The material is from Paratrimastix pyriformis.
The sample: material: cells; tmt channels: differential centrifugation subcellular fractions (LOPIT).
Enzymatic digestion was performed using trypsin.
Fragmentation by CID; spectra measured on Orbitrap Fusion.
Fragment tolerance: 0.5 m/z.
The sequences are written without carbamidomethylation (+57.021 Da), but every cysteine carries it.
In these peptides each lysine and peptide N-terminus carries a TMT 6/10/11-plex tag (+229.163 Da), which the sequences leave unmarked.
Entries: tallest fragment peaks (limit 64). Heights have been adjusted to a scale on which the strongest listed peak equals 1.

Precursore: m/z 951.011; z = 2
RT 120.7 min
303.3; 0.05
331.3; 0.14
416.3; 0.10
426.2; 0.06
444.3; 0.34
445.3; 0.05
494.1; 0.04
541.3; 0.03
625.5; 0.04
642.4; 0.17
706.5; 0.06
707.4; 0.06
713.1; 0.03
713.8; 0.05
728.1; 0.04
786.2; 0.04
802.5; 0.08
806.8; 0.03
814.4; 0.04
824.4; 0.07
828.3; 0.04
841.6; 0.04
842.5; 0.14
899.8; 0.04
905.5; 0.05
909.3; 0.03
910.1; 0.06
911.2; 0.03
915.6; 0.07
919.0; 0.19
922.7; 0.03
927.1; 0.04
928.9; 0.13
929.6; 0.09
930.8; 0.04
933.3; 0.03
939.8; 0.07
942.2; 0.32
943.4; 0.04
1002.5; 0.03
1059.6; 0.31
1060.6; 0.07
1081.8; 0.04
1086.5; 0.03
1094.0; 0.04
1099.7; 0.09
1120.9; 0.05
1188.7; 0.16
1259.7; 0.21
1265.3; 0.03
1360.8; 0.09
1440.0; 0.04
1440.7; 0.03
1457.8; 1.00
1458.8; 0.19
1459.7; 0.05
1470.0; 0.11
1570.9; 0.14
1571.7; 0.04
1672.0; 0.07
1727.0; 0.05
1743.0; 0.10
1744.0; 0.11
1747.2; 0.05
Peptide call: TLPTAEGSLCPLWAR
Confidence: 0.99
Calculated monoisotopic mass: 1900.0080 Da
Bonds covered: 11 of 14
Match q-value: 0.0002
Species: Paratrimastix pyriformis
Ion assignments: 642.4 y5; 802.5 y6; 915.6 y7; 1002.5 y8; 1059.6 y9; 1188.7 y10; 1360.8 y12; 1457.8 y13; 1570.9 y14; 786.2 y14(2+); 331.3 b1; 444.3 b2; 842.5 b6; 1099.7 b9; 1470.0 b12; 1727.0 b14; 1081.8 b9-18; 303.3 a1; 416.3 a2; 1259.7 y11 or b10; 942.2 p-18(2+); 445.3 b2 13C; 1060.6 y9 13C; 1458.8 y13 13C; 1571.7 y14 13C